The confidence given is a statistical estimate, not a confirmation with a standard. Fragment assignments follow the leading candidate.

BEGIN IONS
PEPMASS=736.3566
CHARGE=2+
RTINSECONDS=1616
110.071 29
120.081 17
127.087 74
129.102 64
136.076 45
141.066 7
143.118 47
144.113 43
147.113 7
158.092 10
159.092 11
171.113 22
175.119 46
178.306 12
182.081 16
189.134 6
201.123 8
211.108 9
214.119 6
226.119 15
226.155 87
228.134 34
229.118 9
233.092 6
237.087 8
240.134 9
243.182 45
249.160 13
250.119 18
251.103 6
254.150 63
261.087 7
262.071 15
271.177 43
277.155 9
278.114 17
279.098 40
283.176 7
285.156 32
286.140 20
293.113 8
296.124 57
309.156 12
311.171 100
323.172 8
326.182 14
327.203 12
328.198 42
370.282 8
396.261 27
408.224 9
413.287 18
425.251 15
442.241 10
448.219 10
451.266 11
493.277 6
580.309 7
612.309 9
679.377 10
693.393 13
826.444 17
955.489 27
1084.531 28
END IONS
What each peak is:
175.12 → y1 +R
451.27 → y3 +YI
580.31 → y4 +E
679.38 → y5 +V
826.44 → y6 +F
955.49 → y7 +E
1084.53 → y8 +E
158.09 → y1-NH3
271.18 → y2-NH3
120.08 → imm F
136.08 → imm Y
Candidates:
1) SGDKEEFVEYIR	99%
Modified residues: none; Matched intensity: 18%; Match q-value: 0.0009; Source protein: 6-phosphogluconate dehydrogenase, decarboxylating (O3P69_002561, A0AAW0UMH9); Residues the ladder does not order: S1-K4, Y10-I11

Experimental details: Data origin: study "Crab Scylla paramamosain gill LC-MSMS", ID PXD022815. Taxonomy: Scylla paramamosain. enzyme=trypsin. Spectra from Orbitrap Fusion Lumos, fragmentation method HCD.